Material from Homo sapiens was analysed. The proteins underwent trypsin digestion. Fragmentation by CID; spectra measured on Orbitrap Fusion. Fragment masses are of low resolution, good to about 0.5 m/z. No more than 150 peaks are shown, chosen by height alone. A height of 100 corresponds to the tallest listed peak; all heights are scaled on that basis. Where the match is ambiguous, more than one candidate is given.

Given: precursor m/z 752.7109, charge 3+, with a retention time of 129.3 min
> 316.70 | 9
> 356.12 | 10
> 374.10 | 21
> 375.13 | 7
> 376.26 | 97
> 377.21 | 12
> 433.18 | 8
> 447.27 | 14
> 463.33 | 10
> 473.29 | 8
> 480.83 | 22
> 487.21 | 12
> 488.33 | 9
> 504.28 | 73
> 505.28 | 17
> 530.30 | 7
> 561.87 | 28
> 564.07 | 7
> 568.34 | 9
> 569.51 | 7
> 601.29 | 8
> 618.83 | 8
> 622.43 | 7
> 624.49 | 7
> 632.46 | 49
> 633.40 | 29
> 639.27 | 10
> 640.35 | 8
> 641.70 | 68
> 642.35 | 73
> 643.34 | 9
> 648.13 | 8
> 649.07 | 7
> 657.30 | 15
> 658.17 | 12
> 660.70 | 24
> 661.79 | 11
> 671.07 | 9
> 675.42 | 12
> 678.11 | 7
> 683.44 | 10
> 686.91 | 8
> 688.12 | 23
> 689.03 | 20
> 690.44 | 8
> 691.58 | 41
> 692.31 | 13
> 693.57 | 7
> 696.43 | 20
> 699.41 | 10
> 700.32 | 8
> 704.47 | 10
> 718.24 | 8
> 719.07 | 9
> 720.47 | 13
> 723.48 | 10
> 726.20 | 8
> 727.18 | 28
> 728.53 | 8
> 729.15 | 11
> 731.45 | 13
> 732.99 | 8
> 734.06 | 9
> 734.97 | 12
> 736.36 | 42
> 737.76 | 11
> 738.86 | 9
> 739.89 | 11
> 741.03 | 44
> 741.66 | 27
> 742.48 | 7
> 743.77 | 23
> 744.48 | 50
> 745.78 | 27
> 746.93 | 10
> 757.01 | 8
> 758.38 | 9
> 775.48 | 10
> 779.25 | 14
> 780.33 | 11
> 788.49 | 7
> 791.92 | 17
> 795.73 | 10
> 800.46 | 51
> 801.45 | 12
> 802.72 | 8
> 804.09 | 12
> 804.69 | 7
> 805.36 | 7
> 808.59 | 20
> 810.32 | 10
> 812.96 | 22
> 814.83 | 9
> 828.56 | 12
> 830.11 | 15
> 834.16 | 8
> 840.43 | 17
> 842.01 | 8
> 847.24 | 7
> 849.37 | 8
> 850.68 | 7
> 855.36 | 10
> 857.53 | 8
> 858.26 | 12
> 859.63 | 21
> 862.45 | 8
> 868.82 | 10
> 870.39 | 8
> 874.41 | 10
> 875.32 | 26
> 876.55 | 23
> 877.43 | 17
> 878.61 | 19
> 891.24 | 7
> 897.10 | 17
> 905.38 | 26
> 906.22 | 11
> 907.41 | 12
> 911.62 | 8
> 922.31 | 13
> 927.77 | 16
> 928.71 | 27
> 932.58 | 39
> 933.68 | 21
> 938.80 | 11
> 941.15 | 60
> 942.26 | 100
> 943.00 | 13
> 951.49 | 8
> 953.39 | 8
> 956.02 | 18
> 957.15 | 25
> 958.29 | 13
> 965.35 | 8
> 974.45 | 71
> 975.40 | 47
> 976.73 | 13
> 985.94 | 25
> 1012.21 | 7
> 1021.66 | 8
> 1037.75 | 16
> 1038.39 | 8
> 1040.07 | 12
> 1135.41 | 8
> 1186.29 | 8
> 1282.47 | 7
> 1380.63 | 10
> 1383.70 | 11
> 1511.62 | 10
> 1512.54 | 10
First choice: TNASPGEFAVC[Carbamidomethyl]FTELQQK[TMT6plex] - almost certain
Modified residues: carbamidomethylation on C11 and a TMT 6/10/11-plex tag on K18 | Chemical formula: C96[13C]4H155N24[15N]O32S | Calculated monoisotopic mass: 2255.1095 Da | Precursor mass error: +0.6 ppm | Share of listed intensity explained: 32% | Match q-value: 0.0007 | From protein: 2'-5'-oligoadenylate synthase 2 (OAS2, P29728) | Position in protein: 170-187 | Protein's organism: Homo sapiens | Precursor neutral mass: 2255.111 Da
What each peak is: 356.12 [b4-H2O] | 374.10 [b4] | 375.13 [b4 iso1] | 376.26 [y1] | 377.21 [y1 iso1] | 504.28 [y2] | 505.28 [y2 iso1] | 632.46 [y3] | 639.27 [b7-H2O] | 641.70 [b12++ or y8++] | 657.30 [b7] | 691.58 [y9++] | 727.18 [y10++] | 728.53 [y4-NH3] | 800.46 [y11++] | 812.96 [b15++] | 874.41 [y5] | 875.32 [b9] | 941.15 [b17++] | 942.26 [y14++] | 974.45 [b10] | 1282.47 [y8] | 1511.62 [b14] | 1512.54 [b14 iso1]